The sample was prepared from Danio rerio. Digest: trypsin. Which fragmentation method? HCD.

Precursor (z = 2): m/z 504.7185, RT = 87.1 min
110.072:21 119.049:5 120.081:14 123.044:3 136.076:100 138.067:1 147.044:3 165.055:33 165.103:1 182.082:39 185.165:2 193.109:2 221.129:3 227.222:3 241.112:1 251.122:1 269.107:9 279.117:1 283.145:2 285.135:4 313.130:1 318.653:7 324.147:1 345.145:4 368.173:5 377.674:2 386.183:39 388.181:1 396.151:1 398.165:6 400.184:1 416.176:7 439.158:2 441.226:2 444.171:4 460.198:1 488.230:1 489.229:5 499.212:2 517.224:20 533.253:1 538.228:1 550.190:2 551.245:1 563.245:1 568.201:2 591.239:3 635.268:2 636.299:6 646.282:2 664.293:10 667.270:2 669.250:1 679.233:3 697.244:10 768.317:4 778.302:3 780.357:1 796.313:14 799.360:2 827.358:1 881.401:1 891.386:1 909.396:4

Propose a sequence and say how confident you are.
TFHMFYY (90%)

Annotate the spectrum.
ion	m/z
y1 +Y	182.082
y2 +Y	345.145
b3 +TFH	386.183
b4 +M	517.224
b5 +F	664.293
b6 +Y	827.358
b3-H2O	368.173
b4-H2O	499.212
b5-H2O	646.282
a2	221.129
a4	489.229
a5	636.299
a6	799.360
int HM-CO	241.112
int MF-CO	251.122
int HM	269.107
int MF	279.117
int FH	285.135
int FHM	416.176
int FHMF	563.245
immonium H	110.072
immonium F	120.081
immonium Y	136.076